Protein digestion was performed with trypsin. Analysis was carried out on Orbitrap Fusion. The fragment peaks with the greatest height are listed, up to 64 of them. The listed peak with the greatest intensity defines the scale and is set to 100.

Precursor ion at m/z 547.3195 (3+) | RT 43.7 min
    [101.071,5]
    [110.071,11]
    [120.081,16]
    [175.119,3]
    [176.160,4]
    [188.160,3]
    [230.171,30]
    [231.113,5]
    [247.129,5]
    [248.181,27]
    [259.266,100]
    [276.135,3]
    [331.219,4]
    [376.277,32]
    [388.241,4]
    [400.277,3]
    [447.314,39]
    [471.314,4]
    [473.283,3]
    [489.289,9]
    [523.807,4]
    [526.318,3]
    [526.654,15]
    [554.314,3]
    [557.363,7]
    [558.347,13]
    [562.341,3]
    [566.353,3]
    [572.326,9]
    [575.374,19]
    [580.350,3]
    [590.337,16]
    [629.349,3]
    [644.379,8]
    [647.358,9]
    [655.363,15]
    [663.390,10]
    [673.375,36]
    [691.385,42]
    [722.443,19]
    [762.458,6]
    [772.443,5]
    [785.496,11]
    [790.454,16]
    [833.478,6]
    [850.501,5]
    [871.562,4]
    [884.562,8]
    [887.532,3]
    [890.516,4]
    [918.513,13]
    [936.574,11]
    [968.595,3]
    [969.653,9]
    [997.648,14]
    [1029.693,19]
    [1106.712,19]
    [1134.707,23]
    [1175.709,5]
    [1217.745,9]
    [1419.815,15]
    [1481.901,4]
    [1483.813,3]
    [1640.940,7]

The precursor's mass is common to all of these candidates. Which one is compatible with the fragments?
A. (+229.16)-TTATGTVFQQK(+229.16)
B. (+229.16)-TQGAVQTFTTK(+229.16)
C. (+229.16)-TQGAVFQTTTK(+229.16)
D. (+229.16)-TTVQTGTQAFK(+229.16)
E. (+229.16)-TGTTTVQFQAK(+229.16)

Pick E, (+229.16)-TGTTTVQFQAK(+229.16).

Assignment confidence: 99%
Matched peaks:
101.071,Q immonium
120.081,F immonium
230.171,tag ion
276.135,int. QF
331.219,b(1)
376.277,y(1)
388.241,b(2)
447.314,y(2)
489.289,b(3)
557.363,y(3)-H2O
558.347,y(3)-NH3
562.341,a(4)
572.326,b(4)-H2O
575.374,y(3)
590.337,b(4)
663.390,a(5)
673.375,b(5)-H2O
691.385,b(5)
722.443,y(4)
762.458,a(6)
772.443,b(6)-H2O
790.454,b(6)
833.478,y(5)-NH3
850.501,y(5)
890.516,a(7)
918.513,b(7)